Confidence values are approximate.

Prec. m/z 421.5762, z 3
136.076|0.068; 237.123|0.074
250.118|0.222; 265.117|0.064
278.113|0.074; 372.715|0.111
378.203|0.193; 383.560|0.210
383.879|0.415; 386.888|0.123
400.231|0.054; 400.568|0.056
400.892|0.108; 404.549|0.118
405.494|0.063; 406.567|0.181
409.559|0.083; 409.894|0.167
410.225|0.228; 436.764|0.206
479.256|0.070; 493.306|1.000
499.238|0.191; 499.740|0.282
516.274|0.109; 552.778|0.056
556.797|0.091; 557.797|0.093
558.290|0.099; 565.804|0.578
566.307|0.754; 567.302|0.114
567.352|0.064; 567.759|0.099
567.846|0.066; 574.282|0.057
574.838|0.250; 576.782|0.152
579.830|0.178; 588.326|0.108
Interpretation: NYIKRNWRI (confidence 0.99)
Modified residues: none
Monoisotopic mass: 1261.7044 Da
Mass error: +1.9 ppm
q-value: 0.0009
Species: Homo sapiens
Neutral mass: 1261.707 Da
Residues the ladder does not order: N6-R8
Marked peaks: 136.076: imm. Y | 250.118: a2 | 278.113: b2 | 372.715: y5(2+) | 383.560: y8(3+) | 436.764: y6(2+) | 479.256: b7-H2O(2+) | 493.306: y7(2+) | 557.797: b8-NH3(2+) | 566.307: b8(2+) | 574.838: y8(2+) | 588.326: y4

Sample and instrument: Taxon: Homo sapiens. The sample: extract: HLA ligand immunoaffinity purification; method: Orbitrap Fusion Lumos DDA. Digestion: none; peptides measured without protease treatment. Note that fragmentation was by CID.